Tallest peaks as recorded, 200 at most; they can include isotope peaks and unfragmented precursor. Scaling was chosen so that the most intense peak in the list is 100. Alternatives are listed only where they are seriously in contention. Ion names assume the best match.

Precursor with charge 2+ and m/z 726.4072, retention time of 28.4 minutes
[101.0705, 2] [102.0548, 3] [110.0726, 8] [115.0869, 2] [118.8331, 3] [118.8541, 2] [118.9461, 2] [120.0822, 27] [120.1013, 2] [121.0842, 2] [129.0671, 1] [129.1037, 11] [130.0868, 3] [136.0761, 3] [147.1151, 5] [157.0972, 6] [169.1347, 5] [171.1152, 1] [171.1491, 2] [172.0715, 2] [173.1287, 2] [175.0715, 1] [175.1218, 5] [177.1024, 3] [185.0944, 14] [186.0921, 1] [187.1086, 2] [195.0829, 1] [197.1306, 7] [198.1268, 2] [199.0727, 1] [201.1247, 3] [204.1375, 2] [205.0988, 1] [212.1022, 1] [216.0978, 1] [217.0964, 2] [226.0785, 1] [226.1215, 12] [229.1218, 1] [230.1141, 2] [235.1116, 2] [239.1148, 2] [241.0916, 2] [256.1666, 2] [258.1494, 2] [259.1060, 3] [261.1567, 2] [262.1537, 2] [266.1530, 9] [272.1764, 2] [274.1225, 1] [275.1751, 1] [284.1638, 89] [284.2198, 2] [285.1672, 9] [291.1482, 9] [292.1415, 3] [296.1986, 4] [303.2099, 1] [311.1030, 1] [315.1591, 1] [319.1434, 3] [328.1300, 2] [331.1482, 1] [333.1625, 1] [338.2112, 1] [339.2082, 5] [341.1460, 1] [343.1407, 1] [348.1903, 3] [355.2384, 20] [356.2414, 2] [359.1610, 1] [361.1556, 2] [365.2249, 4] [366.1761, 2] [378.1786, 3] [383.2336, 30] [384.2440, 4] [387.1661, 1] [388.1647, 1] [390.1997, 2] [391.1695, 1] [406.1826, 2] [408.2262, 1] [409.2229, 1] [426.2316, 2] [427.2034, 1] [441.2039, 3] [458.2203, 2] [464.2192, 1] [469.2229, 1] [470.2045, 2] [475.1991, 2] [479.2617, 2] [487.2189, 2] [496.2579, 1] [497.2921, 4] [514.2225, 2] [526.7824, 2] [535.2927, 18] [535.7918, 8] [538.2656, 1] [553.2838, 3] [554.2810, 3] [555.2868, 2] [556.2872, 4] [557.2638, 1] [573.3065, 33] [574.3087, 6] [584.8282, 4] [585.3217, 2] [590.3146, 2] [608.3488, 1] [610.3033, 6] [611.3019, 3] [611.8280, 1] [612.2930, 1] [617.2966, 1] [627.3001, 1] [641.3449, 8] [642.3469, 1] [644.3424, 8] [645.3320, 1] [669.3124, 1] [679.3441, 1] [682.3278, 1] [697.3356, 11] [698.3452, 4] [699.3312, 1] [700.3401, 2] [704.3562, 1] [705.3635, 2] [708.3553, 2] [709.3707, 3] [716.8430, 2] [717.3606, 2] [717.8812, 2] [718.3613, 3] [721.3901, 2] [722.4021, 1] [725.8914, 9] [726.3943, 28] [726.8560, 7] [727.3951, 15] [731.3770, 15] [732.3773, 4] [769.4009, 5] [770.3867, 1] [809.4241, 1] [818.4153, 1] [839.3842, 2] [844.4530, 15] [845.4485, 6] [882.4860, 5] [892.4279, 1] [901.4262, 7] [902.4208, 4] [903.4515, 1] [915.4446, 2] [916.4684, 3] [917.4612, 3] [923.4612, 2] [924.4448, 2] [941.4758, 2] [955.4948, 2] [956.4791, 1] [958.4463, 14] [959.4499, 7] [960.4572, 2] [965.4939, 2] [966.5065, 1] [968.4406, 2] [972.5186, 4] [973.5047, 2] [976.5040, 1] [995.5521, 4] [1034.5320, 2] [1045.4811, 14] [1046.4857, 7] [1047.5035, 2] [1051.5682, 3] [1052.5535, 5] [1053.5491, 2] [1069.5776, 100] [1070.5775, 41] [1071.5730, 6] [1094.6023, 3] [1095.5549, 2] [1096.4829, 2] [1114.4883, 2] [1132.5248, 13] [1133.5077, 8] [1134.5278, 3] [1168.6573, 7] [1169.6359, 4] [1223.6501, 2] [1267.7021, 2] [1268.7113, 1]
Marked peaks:
- y1 +K, 147.1151
- y2 +N, 261.1567
- y3 +S, 348.1903
- y5 +PQ, 573.3065
- y6 +A, 644.3424
- y7 +S, 731.3770
- y8 +I, 844.4530
- y9 +Q, 972.5186
- y10 +P, 1069.5776
- y10 2+, 535.2927
- y11 +V, 1168.6573
- y11 2+, 584.8282
- y12 +V, 1267.7021
- b2 +SP, 185.0944
- b3 +V, 284.1638
- b4 +V, 383.2336
- b6 +PQ, 608.3488
- y1-H2O, 129.1037
- y1-NH3, 130.0868
- y5-NH3, 556.2872
- y9-NH3, 955.4948
- y10-H2O, 1051.5682
- y10-NH3, 1052.5535
- y10-NH3 2+, 526.7824
- b3-H2O, 266.1530
- b4-H2O, 365.2249
- a2, 157.0972
- a3, 256.1666
- a4, 355.2384
- p-NH3 2+, 717.8812
- int(PV-CO), 169.1347
- int(IS-CO), 173.1287
- int(PV), 197.1306
- int(PQ-CO), 198.1268
- int(IS), 201.1247
- int(PQ), 226.1215
- int(PVV), 296.1986
- int(PQI), 339.2082
- Q immonium, 101.0705
- b3 isotope, 285.1672
- a4 isotope, 356.2414
- y10 2+ isotope, 535.7918
- y5 isotope, 574.3087
- y7 isotope, 732.3773
- y10-NH3 isotope, 1053.5491
- y10 isotope, 1070.5775
- y10 2nd isotope, 1071.5730
- y12 isotope, 1268.7113
Proposed peptide: SPVVPQISAPQSNK (firm)
Chemical formula: C63H106N18O21; Monoisotopic mass: 1450.7780 Da; Precursor error: +15.0 ppm; Intensity explained: 54%; Source protein: Nuclear pore complex protein Nup93 (NUP93, Q8N1F7); Position in protein: 647-660; Protein's organism: Homo sapiens; Neutral mass: 1450.800 Da; Specificity: one end was not made by the enzyme; Order taken from the database: S1-P2, P10-Q11

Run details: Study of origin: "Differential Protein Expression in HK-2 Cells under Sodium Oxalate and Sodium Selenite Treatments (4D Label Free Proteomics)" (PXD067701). Sample origin: Homo sapiens. Recorded for this sample: strain: HK-2; material: cells; treatment: sodium oxalate. The protease used was trypsin. Setup: Q Exactive, HCD.